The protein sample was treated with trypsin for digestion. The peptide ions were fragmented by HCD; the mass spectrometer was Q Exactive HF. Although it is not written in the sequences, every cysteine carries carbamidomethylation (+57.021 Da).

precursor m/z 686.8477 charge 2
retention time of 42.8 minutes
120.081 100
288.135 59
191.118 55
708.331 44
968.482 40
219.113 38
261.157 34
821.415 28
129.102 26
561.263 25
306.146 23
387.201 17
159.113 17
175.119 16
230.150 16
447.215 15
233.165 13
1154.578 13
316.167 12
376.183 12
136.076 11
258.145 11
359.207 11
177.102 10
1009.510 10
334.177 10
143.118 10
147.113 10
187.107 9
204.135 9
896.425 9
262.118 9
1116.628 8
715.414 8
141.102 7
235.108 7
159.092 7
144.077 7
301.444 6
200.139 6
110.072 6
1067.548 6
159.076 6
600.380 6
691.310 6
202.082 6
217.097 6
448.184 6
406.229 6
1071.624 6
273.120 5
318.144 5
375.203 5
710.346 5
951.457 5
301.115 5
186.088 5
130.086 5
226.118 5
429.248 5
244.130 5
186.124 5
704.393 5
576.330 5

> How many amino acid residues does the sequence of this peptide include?
12 residues long.

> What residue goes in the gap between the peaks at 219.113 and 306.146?
It works out to 87.033, which fits serine (S) (residue mass 87.032).

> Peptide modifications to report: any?
No.

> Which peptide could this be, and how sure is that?
1) AFSVFLFNADNK	99%

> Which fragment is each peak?
ion	m/z
imm F	120.08
y_1-H2O	129.10
y_1-NH3	130.09
y_1	147.11
internal SV-CO	159.11
internal NA	186.09
internal SV	187.11
a_2	191.12
internal FS-H2O	217.10
b_2	219.11
internal FS	235.11
y_2-NH3	244.13
y_2	261.16
internal FN	262.12
b_3-H2O	288.14
internal NAD	301.12
b_3	306.15
internal FSV-H2O	316.17
internal FSV	334.18
internal LFN	375.20
y_3	376.18
b_4-H2O	387.20
y_4	447.22
internal FNAD	448.18
y_5	561.26
y_6-NH3	691.31
y_6	708.33
y_7	821.42
y_8-NH3	951.46
y_8	968.48
y_9	1067.55
y_10	1154.58